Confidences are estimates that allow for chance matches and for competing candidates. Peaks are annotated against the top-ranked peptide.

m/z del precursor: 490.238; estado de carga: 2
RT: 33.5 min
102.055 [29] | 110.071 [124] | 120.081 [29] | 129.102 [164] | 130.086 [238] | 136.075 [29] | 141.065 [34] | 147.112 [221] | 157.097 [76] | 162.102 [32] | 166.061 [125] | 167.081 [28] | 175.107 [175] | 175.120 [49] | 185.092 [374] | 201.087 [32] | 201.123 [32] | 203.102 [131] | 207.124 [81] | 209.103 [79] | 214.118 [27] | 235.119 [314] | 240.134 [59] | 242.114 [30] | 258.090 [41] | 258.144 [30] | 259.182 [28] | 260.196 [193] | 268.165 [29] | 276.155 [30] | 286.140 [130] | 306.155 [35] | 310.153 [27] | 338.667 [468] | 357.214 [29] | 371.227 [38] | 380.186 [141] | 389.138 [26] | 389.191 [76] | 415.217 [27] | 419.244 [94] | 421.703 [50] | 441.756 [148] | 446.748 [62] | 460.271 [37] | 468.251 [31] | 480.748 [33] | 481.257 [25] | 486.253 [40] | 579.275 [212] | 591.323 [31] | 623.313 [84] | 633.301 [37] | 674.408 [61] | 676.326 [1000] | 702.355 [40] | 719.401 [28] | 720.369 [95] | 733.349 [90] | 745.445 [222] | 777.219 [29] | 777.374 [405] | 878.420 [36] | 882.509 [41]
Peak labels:
- a2, 175.11
- y1, 175.12
- b2-H2O, 185.09
- b2, 203.10
- internal-PC(cam), 258.09
- a3, 276.16
- b3-H2O, 286.14
- y5 2+, 338.67
- y6-H2O 2+, 380.19
- y6 2+, 389.19
- y3, 419.24
- y4, 579.28
- y5, 676.33
- y6, 777.37
- y7, 878.42
Proposed peptide: TTTPC(cam)MLR
Posterior probability: 0.99
Elemental formula: C39H70N12O13S2
Matched intensity: 50%
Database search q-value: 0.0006
Protein: NADH dehydrogenase [ubiquinone] flavoprotein 2, mitochondrial (NDUFV2, P19404)
Position in protein: 136-143
Observed mass: 978.461 Da
Order not fixed by the main ion series: M6-L7

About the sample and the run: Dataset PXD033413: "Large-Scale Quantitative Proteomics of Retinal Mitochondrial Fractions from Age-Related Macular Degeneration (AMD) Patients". The sample was prepared from Homo sapiens. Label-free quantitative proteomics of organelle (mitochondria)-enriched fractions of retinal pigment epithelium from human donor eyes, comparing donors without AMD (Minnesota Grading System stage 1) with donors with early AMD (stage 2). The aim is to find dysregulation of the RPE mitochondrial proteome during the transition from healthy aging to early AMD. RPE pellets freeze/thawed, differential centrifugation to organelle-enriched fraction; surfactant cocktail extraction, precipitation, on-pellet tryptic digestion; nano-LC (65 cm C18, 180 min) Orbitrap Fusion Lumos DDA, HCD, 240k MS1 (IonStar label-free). Sample conditions: material: retinal pigment epithelium, organelle-enriched fraction; clinical group: early AMD (Minnesota Grading System stage 2). Digestion of the proteins employed trypsin. Note that the instrument was Orbitrap Fusion Lumos.